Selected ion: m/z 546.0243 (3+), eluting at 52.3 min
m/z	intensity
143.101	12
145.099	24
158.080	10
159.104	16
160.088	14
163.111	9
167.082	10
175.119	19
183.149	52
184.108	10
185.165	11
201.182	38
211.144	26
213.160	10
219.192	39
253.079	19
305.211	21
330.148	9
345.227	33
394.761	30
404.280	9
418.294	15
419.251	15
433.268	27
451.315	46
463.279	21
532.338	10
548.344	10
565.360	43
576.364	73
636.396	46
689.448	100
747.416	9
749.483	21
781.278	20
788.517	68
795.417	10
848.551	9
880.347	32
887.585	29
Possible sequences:
  [+304.2054]-SAILVVLANK[+304.2054] (prob. 99%)
Molecular formula: C61[13C]14H134N18[15N]2O19; Share of listed intensity explained: 49%; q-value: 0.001; Precursor neutral mass: 1635.051 Da; Order not fixed by the main ion series: S1-A2
Fragment matches:
143.101	12	unassigned
145.099	24	unassigned
158.080	10	unassigned
159.104	16	unassigned
160.088	14	unassigned
163.111	9	unassigned
167.082	10	unassigned
175.119	19	unassigned
183.149	52	unassigned
184.108	10	unassigned
185.165	11	int LV-CO
201.182	38	unassigned
211.144	26	unassigned
213.160	10	int LV
219.192	39	unassigned
253.079	19	unassigned
305.211	21	cleaved tag
330.148	9	unassigned
345.227	33	unassigned
394.761	30	unassigned
404.280	9	unassigned
418.294	15	unassigned
419.251	15	unassigned
433.268	27	unassigned
451.315	46	y1+
463.279	21	b2+
532.338	10	unassigned
548.344	10	unassigned
565.360	43	y2+
576.364	73	b3+
636.396	46	y3+
689.448	100	b4+
747.416	9	unassigned
749.483	21	y4+
781.278	20	unassigned
788.517	68	b5+
795.417	10	unassigned
848.551	9	y5+
880.347	32	unassigned
887.585	29	b6+

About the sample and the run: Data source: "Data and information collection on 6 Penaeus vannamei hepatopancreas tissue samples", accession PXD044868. The sample was prepared from Penaeus vannamei. The sample: material: hepatopancreas; treatment: white spot syndrome virus infection; time: 12 h post infection. Enzyme: trypsin. Measurements were performed with Q Exactive HF as the instrument.